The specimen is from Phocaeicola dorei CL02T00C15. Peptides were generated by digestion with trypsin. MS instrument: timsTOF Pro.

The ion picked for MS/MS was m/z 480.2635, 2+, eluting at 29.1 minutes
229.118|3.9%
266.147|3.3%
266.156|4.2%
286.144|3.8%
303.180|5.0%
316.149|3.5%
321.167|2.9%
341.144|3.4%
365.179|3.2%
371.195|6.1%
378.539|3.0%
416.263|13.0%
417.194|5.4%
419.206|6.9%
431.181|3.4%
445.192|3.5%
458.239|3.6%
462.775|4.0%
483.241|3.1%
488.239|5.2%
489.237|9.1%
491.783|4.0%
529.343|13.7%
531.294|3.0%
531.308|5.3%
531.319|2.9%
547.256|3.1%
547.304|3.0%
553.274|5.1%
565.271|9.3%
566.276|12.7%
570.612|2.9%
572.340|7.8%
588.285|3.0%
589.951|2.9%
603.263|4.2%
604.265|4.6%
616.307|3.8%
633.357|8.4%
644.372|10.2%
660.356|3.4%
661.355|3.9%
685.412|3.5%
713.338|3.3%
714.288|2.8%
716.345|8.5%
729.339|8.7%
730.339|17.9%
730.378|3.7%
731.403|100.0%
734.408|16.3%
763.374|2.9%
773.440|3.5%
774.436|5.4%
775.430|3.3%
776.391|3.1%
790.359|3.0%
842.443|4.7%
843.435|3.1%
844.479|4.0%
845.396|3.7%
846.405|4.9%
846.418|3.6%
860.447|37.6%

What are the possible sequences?
VESDLIGAR
How sure: confident
Could also be: n/a

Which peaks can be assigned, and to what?
303.18	y3
416.26	y4
529.34	y5
644.37	y6
731.40	y7
860.45	y8
229.12	b2
316.15	b3
431.18	b4
842.44	y8-H2O
843.44	y8-NH3
445.19	int. ESDL

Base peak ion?
The ion y7 accounts for m/z 731.403: the last 7 residues (SDLIGAR), charge 1+.

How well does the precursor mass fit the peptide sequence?
Using the theoretical m/z of 480.2615, one obtains an error of +4.3 ppm.

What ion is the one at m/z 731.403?
The ion y7 gives the peak at m/z 731.403; it corresponds to the last 7 residues (SDLIGAR), charge 1+.